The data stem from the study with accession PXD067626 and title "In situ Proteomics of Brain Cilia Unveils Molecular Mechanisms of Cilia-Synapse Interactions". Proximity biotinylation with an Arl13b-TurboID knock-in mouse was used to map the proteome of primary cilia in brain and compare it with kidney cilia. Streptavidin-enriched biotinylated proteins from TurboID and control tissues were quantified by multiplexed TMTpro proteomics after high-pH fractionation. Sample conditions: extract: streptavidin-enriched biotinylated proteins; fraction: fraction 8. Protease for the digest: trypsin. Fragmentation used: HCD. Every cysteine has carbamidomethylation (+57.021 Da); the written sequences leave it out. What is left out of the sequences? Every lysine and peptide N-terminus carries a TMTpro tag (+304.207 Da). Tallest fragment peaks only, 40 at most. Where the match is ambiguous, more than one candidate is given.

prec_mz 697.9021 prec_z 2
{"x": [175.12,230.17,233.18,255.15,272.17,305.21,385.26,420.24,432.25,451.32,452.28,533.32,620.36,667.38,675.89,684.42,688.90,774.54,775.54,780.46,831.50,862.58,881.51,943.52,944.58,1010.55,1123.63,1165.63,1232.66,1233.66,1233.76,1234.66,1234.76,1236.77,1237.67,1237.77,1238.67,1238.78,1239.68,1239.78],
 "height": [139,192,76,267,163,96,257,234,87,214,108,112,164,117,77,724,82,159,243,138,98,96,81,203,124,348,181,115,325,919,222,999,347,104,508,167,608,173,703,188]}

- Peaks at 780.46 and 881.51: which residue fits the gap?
  Difference 101.05, in line with threonine (T) (residue mass 101.05).

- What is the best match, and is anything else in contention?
  FSQLTELPR
Confidence: 0.99
Other possibilities: n/a

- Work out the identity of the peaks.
  y1 175.12
y2 272.17
y3 385.26
y8 943.52
b1 452.28
b3 667.38
b4 780.46
b5 881.51
b6 1010.55
b7 1123.63
y2-NH3 255.15
p-H2O++ 688.90
intact tag 305.21

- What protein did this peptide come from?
  Rho GTPase-activating protein 32 (Arhgap32, Q811P8), residues 192 to 200.